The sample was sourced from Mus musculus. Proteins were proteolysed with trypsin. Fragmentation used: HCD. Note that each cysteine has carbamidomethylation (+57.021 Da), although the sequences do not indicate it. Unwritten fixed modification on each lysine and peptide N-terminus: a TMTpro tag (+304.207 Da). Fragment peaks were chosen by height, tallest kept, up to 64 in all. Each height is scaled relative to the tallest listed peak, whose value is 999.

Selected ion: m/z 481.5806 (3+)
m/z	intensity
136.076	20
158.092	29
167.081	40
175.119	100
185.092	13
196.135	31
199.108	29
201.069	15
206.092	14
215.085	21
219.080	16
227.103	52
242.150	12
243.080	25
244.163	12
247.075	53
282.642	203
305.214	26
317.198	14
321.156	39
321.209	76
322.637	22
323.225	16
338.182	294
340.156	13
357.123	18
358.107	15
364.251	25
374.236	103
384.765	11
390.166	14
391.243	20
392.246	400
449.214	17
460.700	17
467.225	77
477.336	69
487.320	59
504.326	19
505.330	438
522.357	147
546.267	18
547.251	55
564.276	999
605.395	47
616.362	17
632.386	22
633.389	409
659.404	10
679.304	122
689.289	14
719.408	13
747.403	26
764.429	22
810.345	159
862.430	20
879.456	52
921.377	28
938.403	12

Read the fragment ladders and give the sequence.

The precursor sits at m/z 481.5806 with charge 3+, so the neutral mass is 1441.720 Da.

Reading the y ions from the C-terminus, with water plus a proton (19.018) as the start:
y1 175.119: +156.101 = R
y2 338.182: +163.063 = Y
y3 467.225: +129.043 = E
y4 564.276: +97.051 = P
y5 679.304: +115.028 = D
y6 810.345: +131.041 = M
y7 938.403: +128.058 = Q
Remainder from the last y ion to MH+: 504.32 = a gap (could be L/I + S, or T + V, after taking off the terminal +304.21, in either order)

The b ions, taken from the N-terminus, build up from a proton (1.007):
b1 392.246: +391.239 = S with the terminal +304.21
b2 505.330: +113.084 = L/I
b3 633.389: +128.059 = Q
b4 764.429: +131.040 = M
b5 879.456: +115.027 = D

The matching peptide is SLQMDPEYR; 1441.720 Da is its calculated mass. The steps do not tell L from I, so the letters chosen there are not shown by the ladders.

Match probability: 0.99
Peaks accounted for:
imm Y 136.08
y1-NH3+ 158.09
y1+ 175.12
int. PE-CO 199.11
int. MD-CO 219.08
int. PE 227.10
int. LQ 242.15
int. MD 247.08
y4++ 282.64
tag ion 305.21
y2-NH3+ 321.16
y2+ 338.18
y5++ 340.16
a1+ 364.25
int. PEY 390.17
b1+ 392.25
y3-H2O+ 449.21
y7-H2O++ 460.70
y3+ 467.23
a2+ 477.34
b2-H2O+ 487.32
b2+ 505.33
y4-H2O+ 546.27
y4-NH3+ 547.25
y4+ 564.28
a3+ 605.40
b3-NH3+ 616.36
b3+ 633.39
y5+ 679.30
b4-NH3+ 747.40
b4+ 764.43
y6+ 810.35
b5-NH3+ 862.43
b5+ 879.46
y7-NH3+ 921.38
y7+ 938.40